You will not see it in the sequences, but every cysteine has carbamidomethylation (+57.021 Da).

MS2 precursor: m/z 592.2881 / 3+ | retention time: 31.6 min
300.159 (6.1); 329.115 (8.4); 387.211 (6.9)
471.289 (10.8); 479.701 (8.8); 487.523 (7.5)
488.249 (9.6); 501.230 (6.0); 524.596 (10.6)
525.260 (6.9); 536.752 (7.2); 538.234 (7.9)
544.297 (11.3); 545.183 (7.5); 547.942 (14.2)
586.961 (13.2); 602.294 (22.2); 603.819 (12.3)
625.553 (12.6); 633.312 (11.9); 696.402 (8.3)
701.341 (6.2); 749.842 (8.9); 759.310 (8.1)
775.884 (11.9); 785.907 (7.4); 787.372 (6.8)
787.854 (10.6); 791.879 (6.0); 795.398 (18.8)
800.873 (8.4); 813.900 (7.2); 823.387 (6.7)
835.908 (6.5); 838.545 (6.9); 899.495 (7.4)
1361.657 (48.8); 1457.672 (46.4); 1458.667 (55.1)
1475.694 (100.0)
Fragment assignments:
488.249  y8 2+
602.294  y10 2+ +LD
1361.657  y12 +SA
1475.694  y13 +N
300.159  b3 +DAL
501.230  b5 +NS
536.752  y9-H2O 2+
1457.672  y13-H2O
1458.667  y13-NH3
Sequence: DALNSALDEELARDDK 90%
Modified residues: none | Formula: C72H119N21O31 | Calculated mass: 1773.8381 Da | Precursor mass error: +2.5 ppm | Bonds covered: 5 of 15 | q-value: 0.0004 | Protein's organism: Chlamydomonas reinhardtii | Precursor neutral mass: 1773.842 Da | Order taken from the database: D1-L3, L7-D8, E9-K16

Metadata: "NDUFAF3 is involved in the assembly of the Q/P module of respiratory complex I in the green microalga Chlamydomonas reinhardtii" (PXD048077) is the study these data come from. Species: Chlamydomonas reinhardtii. The sample: material: purified mitochondria; extract: immunoprecipitation eluate. Cleavage enzyme: trypsin. Measurements were performed with Q Exactive as the instrument.